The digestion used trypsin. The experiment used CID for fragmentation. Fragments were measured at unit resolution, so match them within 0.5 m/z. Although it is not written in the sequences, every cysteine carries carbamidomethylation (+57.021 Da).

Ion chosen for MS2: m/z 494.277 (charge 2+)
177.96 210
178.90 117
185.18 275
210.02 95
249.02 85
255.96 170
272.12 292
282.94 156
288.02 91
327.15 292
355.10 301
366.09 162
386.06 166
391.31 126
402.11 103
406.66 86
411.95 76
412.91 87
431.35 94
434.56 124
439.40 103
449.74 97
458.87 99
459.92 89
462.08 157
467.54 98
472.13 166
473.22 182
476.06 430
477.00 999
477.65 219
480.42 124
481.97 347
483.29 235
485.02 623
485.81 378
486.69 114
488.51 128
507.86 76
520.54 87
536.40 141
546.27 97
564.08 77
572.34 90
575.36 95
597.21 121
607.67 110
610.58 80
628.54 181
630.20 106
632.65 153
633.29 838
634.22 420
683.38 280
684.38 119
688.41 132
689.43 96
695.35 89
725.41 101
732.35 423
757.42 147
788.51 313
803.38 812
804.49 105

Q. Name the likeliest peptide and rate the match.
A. {"LAAVSEEIR": "99%"}

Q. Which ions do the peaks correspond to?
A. 185.18 = b2, 355.10 = b4, 485.02 = prec-H2O++, 546.27 = y4, 633.29 = y5, 634.22 = y5 iso1, 732.35 = y6, 803.38 = y7, 804.49 = y7 iso1